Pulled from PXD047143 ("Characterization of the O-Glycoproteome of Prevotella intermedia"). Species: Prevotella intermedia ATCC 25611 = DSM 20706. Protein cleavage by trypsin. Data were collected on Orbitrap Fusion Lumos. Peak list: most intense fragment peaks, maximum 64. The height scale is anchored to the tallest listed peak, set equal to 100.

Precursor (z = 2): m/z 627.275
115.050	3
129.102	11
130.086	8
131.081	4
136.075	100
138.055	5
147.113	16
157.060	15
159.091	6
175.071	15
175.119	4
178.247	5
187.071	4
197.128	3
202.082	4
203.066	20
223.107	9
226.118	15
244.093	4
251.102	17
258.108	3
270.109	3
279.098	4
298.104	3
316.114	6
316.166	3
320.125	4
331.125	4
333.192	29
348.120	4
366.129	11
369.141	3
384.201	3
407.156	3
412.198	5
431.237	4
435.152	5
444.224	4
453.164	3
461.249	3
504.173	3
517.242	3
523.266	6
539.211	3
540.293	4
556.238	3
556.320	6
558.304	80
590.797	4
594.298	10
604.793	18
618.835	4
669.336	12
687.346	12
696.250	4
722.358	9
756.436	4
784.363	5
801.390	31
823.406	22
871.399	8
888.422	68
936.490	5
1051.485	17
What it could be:
1) SDYSNEPQWK 99%
Modifications: none; Formula: C55H76N14O20; Theoretical neutral mass: 1252.5360 Da; Share of listed intensity explained: 76%; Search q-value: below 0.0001; Neutral mass: 1252.535 Da; Order not shown by the fragments: S1-D2
Fragment assignments: y1-H2O (129.102) | y1-NH3 (130.086) | immonium Y (136.075) | y1 (147.113) | immonium W (159.091) | a2 (175.071) | int(SN) (202.082) | b2 (203.066) | int(YS-CO) (223.107) | int(PQ) (226.118) | int(NE) (244.093) | int(YS) (251.102) | int(DY) (279.098) | y2-NH3 (316.166) | int(SNE) (331.125) | y2 (333.192) | b3-H2O (348.120) | b3 (366.129) | int(PQW) (412.198) | b4-H2O (435.152) | y3-NH3 (444.224) | b4 (453.164) | y3 (461.249) | y8-H2O(2+) (517.242) | y4-H2O (540.293) | y4 (558.304) | y5-H2O (669.336) | y5 (687.346) | b6 (696.250) | y6-NH3 (784.363) | y6 (801.390) | y7-NH3 (871.399) | y7 (888.422) | y8 (1051.485)